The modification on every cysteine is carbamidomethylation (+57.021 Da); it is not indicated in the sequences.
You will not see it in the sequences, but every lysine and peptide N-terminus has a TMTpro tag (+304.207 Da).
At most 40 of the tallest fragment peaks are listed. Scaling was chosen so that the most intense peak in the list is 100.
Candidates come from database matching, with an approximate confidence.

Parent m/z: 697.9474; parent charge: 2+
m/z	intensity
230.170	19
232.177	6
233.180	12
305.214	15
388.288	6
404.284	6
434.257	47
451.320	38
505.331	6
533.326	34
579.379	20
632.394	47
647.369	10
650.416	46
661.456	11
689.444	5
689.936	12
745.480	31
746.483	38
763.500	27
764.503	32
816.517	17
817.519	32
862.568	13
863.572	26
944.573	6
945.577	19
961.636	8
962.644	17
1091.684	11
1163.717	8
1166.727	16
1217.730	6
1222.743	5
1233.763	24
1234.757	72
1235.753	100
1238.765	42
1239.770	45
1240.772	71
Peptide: EVVIAQK, probability 99%
Chemical formula: C51[13C]14H113N11[15N]4O17
Theoretical neutral mass: 1393.8790 Da
Precursor error: +0.9 ppm
Explained intensity: 35%
Bonds covered: 6 of 6
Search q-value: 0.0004
Source protein: Protein transport protein Sec31A (Sec31a, Q3UPL0)
Stretches of unproven order: none
Fragment annotation: 305.214 (whole tag), 434.257 (b1), 451.320 (y1), 505.331 (a2), 533.326 (b2), 579.379 (y2), 632.394 (b3), 650.416 (y3), 745.480 (b4), 763.500 (y4), 816.517 (b5), 862.568 (y5), 944.573 (b6), 961.636 (y6)

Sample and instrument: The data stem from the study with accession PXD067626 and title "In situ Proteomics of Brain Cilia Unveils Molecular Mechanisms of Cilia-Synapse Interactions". The sample is from Mus musculus. Conditions of this sample: extract: streptavidin-enriched biotinylated proteins; fraction: fraction 6. Enzyme used for proteolysis: trypsin. Fragmentation = HCD.